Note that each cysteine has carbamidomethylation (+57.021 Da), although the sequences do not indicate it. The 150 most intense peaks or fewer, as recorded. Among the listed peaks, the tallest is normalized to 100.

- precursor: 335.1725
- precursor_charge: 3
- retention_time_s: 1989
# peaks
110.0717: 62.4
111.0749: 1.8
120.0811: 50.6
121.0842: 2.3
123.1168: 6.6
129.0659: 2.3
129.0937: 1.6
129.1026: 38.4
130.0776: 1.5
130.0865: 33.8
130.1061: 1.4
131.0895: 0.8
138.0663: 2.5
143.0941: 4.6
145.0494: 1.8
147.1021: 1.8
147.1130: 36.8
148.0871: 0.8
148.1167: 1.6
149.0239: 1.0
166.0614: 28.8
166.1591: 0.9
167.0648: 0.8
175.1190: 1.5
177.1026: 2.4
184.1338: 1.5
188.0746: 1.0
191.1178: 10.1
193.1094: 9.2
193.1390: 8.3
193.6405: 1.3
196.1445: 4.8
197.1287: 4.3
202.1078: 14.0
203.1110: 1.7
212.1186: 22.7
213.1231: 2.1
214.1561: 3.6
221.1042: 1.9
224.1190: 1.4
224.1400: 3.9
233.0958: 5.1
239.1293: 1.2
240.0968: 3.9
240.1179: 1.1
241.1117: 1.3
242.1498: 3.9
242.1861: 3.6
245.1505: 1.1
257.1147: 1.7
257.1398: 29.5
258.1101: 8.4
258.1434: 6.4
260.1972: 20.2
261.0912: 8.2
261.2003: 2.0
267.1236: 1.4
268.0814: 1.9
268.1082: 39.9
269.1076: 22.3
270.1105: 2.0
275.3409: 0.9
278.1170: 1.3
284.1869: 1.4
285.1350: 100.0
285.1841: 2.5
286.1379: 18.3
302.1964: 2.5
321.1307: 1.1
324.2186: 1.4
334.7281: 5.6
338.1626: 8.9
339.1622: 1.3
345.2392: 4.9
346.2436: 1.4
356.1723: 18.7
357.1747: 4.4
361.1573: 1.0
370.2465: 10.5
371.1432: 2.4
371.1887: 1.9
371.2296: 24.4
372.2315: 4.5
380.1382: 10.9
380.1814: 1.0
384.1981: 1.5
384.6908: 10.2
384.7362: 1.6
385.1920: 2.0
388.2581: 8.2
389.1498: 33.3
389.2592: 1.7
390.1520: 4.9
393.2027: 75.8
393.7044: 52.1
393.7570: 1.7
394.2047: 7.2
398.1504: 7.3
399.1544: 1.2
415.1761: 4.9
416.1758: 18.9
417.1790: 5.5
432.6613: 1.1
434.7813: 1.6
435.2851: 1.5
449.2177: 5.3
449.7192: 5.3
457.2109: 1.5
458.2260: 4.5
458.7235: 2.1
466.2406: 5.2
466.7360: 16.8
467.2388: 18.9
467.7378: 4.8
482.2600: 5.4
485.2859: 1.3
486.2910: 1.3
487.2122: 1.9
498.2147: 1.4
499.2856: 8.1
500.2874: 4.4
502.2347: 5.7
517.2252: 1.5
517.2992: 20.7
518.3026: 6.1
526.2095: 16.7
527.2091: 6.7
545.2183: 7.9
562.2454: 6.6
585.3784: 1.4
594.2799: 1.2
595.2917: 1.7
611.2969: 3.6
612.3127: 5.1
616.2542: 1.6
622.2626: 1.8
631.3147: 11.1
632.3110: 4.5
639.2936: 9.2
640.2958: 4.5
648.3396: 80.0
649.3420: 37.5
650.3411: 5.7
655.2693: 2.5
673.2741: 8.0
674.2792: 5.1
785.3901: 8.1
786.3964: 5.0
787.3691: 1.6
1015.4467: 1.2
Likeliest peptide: AFHMEQLK
Confidence: 99%
Theoretical neutral mass: 1002.4957 Da
Error: -0.0 ppm
Residues whose order the peaks leave open: none
Fragment annotation: 285.1350 = internal-FH, 648.3396 = y5, 393.2027 = y6++, 110.0717 = imm H, 393.7044 = y6++ isotope, 120.0811 = imm F, 129.1026 = y1-H2O, 649.3420 = y5 isotope, 147.1130 = y1, 130.0865 = y1-NH3, 389.1498 = internal-MEQ, 257.1398 = internal-FH-CO, 371.2296 = y3-NH3, 269.1076 = internal-HM, 517.2992 = y4, 260.1972 = y2, 416.1758 = internal-FHM, 467.2388 = y7++ isotope, 356.1723 = b3, 286.1379 = internal-FH isotope, 466.7360 = y7++, 526.2095 = internal-HMEQ, 631.3147 = y5-NH3, 380.1382 = internal-HME-H2O, 370.2465 = y3-H2O, 384.6908 = y6-NH3++, 191.1178 = a2, 338.1626 = b3-H2O, 258.1101 = internal-EQ, 261.0912 = internal-ME, 388.2581 = y3, 499.2856 = y4-H2O, 545.2183 = internal-FHME, 398.1504 = internal-HME, 394.2047 = y6++ 2nd isotope, 527.2091 = internal-HMEQ isotope, 258.1434 = internal-FH-CO isotope, 518.3026 = y4 isotope, 650.3411 = y5 2nd isotope, 502.2347 = internal-MEQL, 417.1790 = internal-FHM isotope, 233.0958 = internal-ME-CO, 390.1520 = internal-MEQ isotope, 467.7378 = y7++ 2nd isotope, 372.2315 = y3-NH3 isotope, 458.2260 = y7-NH3++, 500.2874 = y4-H2O isotope, 357.1747 = b3 isotope, 240.0968 = internal-EQ-H2O, 242.1498 = internal-QL, 214.1561 = internal-QL-CO, 242.1861 = y2-H2O, 121.0842 = imm F isotope, 458.7235 = y7-NH3++ isotope, 270.1105 = internal-HM isotope, 385.1920 = y6-NH3++ isotope, 261.2003 = y2 isotope, 487.2122 = b4, 111.0749 = imm H isotope, 389.2592 = y3 isotope, 616.2542 = b5, 148.1167 = y1 isotope, 384.1981 = y6-H2O++, 130.1061 = y1-H2O isotope, 241.1117 = internal-HM-CO, 399.1544 = internal-HME isotope, 131.0895 = y1-NH3 isotope

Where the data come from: Sample from Homo sapiens. Fragmentation type: HCD.